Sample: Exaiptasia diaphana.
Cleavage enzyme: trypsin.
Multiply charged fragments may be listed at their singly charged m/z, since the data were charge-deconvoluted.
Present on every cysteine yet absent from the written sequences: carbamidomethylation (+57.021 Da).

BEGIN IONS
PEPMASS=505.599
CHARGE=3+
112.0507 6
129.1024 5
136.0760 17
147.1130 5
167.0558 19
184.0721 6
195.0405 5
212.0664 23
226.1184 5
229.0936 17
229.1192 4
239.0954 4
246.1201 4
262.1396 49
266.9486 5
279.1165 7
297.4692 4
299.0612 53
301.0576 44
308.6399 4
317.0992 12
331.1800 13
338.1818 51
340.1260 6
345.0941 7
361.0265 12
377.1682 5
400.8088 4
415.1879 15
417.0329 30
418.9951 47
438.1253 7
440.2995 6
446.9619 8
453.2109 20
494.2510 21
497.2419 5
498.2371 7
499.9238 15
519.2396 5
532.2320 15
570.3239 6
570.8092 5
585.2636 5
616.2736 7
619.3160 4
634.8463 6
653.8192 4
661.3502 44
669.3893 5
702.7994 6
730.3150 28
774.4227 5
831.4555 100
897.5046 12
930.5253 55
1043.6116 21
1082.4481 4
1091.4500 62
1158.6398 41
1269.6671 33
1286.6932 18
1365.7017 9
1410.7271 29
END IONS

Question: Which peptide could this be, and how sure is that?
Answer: NNQDLVGIGVKDDK - very high, 99%

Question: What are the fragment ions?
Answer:
m/z 129.1024: y1-H2O
m/z 147.1130: y1
m/z 212.0664: b2-NH3
m/z 229.0936: b2
m/z 229.1192: internal-DL
m/z 262.1396: y2
m/z 331.1800: y6++
m/z 340.1260: b3-NH3
m/z 377.1682: y3
m/z 499.9238: prec-NH3+++
m/z 585.2636: b5
m/z 634.8463: y12-H2O++
m/z 661.3502: y6
m/z 831.4555: y8
m/z 930.5253: y9
m/z 1043.6116: y10
m/z 1158.6398: y11
m/z 1269.6671: y12-NH3
m/z 1286.6932: y12